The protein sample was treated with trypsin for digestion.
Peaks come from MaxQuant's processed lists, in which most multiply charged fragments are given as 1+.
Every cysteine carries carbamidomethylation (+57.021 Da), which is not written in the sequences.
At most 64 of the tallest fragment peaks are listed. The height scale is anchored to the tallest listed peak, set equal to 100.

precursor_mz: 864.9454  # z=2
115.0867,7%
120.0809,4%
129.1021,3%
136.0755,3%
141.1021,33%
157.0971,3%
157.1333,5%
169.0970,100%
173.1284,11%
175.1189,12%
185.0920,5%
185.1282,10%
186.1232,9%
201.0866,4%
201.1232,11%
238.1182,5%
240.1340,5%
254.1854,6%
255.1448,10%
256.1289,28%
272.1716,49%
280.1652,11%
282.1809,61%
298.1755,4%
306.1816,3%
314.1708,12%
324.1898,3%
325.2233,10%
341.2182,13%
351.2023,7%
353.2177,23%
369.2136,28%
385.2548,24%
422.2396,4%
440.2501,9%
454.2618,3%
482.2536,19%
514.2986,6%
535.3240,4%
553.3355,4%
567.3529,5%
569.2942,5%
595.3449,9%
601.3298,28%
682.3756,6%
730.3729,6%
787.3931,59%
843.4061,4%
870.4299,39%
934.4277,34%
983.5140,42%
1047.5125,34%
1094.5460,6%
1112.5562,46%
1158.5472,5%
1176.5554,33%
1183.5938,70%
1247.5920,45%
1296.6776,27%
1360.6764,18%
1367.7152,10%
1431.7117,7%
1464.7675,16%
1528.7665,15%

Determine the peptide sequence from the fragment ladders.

The precursor sits at m/z 864.9454 with charge 2+, so the neutral mass is 1727.876 Da.

The y ladder begins at 19.018 (water plus a proton) and is read from the C-terminus:
y1 175.1189: +156.1011 = R
y2 272.1716: +97.0527 = P
y3 385.2548: +113.0832 = L/I
y4 514.2986: +129.0438 = E
y5 601.3298: +87.0312 = S
y6 730.3729: +129.0431 = E
y7 787.3931: +57.0202 = G
y8 934.4277: +147.0346 = M(+15.99)
y9 1047.5125: +113.0848 = L/I
y10 1176.5554: +129.0429 = E
y11 1247.5920: +71.0366 = A
y12 1360.6764: +113.0844 = L/I
y13 1431.7117: +71.0353 = A
y14 1528.7665: +97.0548 = P
From the end of the y ladder to the whole peptide (MH+): 200.12 = a gap that could be L/I + S, or T + V

Series: b; read from: N-terminus; start: a proton (1.007):
b2 201.1232: +200.1159 = a gap that could be L/I + S, or T + V
b3 298.1755: +97.0523 = P
b4 369.2136: +71.0381 = A
b6 553.3355: +184.1219 = a gap that could be A + L/I
b7 682.3756: +129.0401 = E

Result: <200.1159>PALAELM[Oxidation]GESELPR, incomplete where a mass is shown. Mass does not tell L from I, so L stands for either.

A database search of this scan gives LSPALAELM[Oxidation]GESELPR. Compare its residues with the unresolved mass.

200.1159 Da is LS, whose residues add up to 200.116.
The peptide's calculated mass is 1727.876 Da.

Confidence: secure
Identified fragments:
  169.0970 PA internal
  1183.5938 y11-CH4SO
  282.1809 PAL internal
  787.3931 y7
  272.1716 y2
  1112.5562 y10-CH4SO
  1247.5920 y11
  983.5140 y9-CH4SO
  870.4299 y8-CH4SO
  934.4277 y8
  1047.5125 y9
  141.1021 PA-CO internal
  1176.5554 y10
  369.2136 b4
  256.1289 SPA internal
  601.3298 y5
  1296.6776 y12-CH4SO
  385.2548 y3
  353.2177 PALA internal
  1360.6764 y12
  1464.7675 y14-CH4SO
  1528.7665 y14
  341.2182 a4
  175.1189 y1
  314.1708 LAE internal
  280.1652 b3-H2O
  173.1284 a2
  201.1232 b2
  185.1282 AL internal
  1367.7152 y13-CH4SO
  255.1448 y2-NH3
  595.3449 PALAEL internal
  351.2023 b4-H2O
  1431.7117 y13
  514.2986 y4
  730.3729 y6
  682.3756 b7
  1158.5472 y10-H2O
  185.0920 SP internal
  238.1182 SPA-H2O internal
  157.1333 AL-CO internal
  201.0866 AE internal
  298.1755 b3
  553.3355 b6
  535.3240 b6-H2O
  157.0971 SP-CO internal